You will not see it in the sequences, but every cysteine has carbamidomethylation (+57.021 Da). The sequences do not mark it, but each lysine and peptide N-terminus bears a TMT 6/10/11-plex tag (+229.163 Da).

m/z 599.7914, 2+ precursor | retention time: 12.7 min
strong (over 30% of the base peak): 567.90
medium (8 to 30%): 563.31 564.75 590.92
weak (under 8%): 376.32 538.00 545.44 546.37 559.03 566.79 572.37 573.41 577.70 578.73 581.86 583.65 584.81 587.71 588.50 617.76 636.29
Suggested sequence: SMDNM[Oxidation]TVR [90%]
Modified residues: oxidation on M5
Elemental formula: C44[13C]4H84N13[15N]O17S2
Monoisotopic mass: 1197.5685 Da
Precursor mass error: -0.2 ppm
Matched intensity: 15%
Backbone bonds with an ion: 1 of 7
Protein's organism: Homo sapiens
Observed mass: 1197.568 Da
Residues whose order the peaks leave open: S1-D3, N4-R8
Annotated peaks: parent-H2O++ at 590.92, b3+ at 563.31, y5+ at 636.29

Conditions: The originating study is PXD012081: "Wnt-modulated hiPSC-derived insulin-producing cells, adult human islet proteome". The analysed material came from Homo sapiens. Sample conditions: run type: fraction series; material: hiPSC-derived pancreatic endocrine cells and adult pancreatic islets (mixed in TMT pool); extract: basic pH reversed-phase peptide fraction. The peptides result from digestion with trypsin. Setup: Orbitrap Fusion, CID. Expect fragment mass errors of up to 0.5 m/z.